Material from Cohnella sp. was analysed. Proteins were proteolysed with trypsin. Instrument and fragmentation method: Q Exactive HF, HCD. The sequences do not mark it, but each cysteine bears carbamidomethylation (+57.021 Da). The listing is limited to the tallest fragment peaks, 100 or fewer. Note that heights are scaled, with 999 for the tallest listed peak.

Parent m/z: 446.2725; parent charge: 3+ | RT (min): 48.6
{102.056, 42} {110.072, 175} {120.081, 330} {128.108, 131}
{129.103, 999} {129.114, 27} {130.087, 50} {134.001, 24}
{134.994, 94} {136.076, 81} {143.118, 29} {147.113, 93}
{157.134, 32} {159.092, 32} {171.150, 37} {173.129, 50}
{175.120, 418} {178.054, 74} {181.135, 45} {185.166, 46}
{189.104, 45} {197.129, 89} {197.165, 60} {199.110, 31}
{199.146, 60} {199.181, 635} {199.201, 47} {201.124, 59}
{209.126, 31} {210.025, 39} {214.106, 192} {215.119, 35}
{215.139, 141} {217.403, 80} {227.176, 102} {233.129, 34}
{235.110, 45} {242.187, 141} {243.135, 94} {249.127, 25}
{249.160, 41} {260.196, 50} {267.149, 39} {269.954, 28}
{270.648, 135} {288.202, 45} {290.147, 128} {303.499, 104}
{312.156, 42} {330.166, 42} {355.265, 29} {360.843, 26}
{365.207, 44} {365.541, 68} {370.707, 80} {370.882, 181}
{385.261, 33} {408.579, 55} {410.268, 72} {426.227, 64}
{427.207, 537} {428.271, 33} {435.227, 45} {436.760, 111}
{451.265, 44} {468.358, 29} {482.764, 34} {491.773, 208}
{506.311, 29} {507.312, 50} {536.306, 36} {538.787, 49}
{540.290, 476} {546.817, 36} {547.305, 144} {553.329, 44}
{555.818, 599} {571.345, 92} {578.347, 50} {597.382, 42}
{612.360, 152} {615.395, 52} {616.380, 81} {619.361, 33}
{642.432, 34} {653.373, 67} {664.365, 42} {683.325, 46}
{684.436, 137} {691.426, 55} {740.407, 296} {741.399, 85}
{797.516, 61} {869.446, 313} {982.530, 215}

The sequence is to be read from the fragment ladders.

With a charge of 3+, the precursor at m/z 446.2725 amounts to 1335.796 Da as a neutral molecule.

y series, read from the C-terminus, beginning at water plus a proton (19.018):
y1 175.120: +156.102 = R
y2 290.147: +115.027 = D
y3 427.207: +137.060 = H
y4 540.290: +113.083 = L/I
y5 653.373: +113.083 = L/I
y6 740.407: +87.034 = S
y7 869.446: +129.039 = E
y8 982.530: +113.084 = L/I
Subtract the last y ion from the whole peptide (MH+): 354.27 = a gap, not read here

The b series is read from the N-terminus and starts from a proton (1.007):
b2 227.176: +226.169 = maybe L/I + L/I
b4 468.358: +241.182 = a gap that may be K + L/I (this step gives no order)
b6 684.436: +216.078 = a gap that may be D + T, or E + S (this step gives no order)
b7 797.516: +113.080 = L/I

Given the precursor mass, the b ion at 227.176 and the y ion at 982.530 break bonds that are 128.10 apart: K

Partial sequence: [226.169 Da]KLESLLHDR. L = Leu or Ile.

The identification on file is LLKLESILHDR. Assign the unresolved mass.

LL accounts for the 226.169 gap (calc. 226.168).
Total: 1335.787 Da calculated, 1335.796 Da from the precursor.

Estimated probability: 0.99
Assignments:
- 102.056: imm E
- 110.072: imm H
- 129.114: imm R
- 173.129: SI-CO internal
- 175.120: y1
- 199.181: a2
- 201.124: SI internal
- 214.106: y3++
- 215.139: LE-CO internal
- 227.176: b2
- 242.187: LK internal
- 243.135: LE internal
- 270.648: y4++
- 290.147: y2
- 312.156: LES-H2O internal
- 330.166: LES internal
- 370.707: y6++
- 370.882: y9+++
- 408.579: y10+++
- 426.227: y7-H2O++
- 427.207: y3
- 435.227: y7++
- 451.265: SILH internal
- 468.358: b4
- 482.764: y8-H2O++
- 491.773: y8++
- 540.290: y4
- 546.817: y9-H2O++
- 547.305: y9-NH3++
- 555.818: y9++
- 612.360: y10++
- 653.373: y5
- 684.436: b6
- 740.407: y6
- 797.516: b7
- 869.446: y7
- 982.530: y8